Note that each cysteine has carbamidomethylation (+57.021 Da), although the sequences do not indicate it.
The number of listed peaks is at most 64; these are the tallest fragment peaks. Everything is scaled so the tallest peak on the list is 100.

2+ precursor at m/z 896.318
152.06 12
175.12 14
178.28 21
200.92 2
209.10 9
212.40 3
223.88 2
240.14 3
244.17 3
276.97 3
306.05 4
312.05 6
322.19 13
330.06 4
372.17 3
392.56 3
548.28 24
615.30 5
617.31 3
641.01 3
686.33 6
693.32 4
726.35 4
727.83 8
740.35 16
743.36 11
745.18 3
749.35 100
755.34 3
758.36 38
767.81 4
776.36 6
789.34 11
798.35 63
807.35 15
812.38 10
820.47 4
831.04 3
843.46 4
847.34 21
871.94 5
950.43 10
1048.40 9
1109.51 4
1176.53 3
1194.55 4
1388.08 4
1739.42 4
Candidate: AHYSRQS(ph)S(ph)S(ph)PEFR (fairly confident, 95%)
Modified residues: phosphorylation on S7, phosphorylation on S8 and phosphorylation on S9 | Calculated monoisotopic mass: 1790.6216 Da | Intensity explained: 22% | Backbone bonds with an ion: 7 of 12 | Measured neutral mass: 1790.621 Da | Order taken from the database: A1-H2, S4-R5, P10-E11
Peak annotations: y1 (175.12); y2 (322.19); y4 (548.28); b2 (209.10); b3 (372.17); b5 (615.30); b6 (743.36); y5-H3PO4 (617.31); b7-H3PO4 (812.38); precursor-H3PO4 2+ (847.34)

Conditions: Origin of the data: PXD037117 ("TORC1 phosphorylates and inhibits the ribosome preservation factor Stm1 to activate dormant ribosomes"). Species listed for the study: Saccharomyces cerevisiae and Homo sapiens. Sample details: extract: phosphopeptides (Fe(III)-IMAC enrichment). MS used: Orbitrap Fusion Lumos.